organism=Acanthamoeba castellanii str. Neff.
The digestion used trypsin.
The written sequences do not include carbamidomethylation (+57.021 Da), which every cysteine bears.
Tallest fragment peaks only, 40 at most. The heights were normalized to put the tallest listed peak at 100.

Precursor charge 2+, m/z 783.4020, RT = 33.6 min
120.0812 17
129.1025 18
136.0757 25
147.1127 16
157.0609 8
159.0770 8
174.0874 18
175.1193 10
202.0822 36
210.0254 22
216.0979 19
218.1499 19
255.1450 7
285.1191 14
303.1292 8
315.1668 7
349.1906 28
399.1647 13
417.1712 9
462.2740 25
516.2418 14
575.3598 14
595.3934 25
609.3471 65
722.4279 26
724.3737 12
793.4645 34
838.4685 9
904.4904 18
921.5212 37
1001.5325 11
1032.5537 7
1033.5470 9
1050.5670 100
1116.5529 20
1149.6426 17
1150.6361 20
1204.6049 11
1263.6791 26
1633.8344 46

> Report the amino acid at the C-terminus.
Lysine, symbol K.

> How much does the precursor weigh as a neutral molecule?
1564.789 Da [(m/z − 1.00728) × 2].

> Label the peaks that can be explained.
120.0812: Imm-F | 129.1025: y1-H2O | 147.1127: y1 | 174.0874: a2 | 202.0822: b2 | 216.0979: internal-TN | 218.1499: y2 | 285.1191: b3-H2O | 303.1292: b3 | 315.1668: internal-TNV | 349.1906: y3 | 399.1647: b4-H2O | 417.1712: b4 | 462.2740: y4 | 516.2418: b5 | 575.3598: y5 | 722.4279: y6 | 793.4645: y7 | 904.4904: y8-NH3 | 921.5212: y8 | 1032.5537: y9-H2O | 1033.5470: y9-NH3 | 1050.5670: y9 | 1149.6426: y10 | 1150.6361: y10 isotope | 1263.6791: y11

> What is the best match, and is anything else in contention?
NSTNVEQAFLLMAK - high

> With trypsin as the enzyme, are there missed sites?
Missed cleavages: none.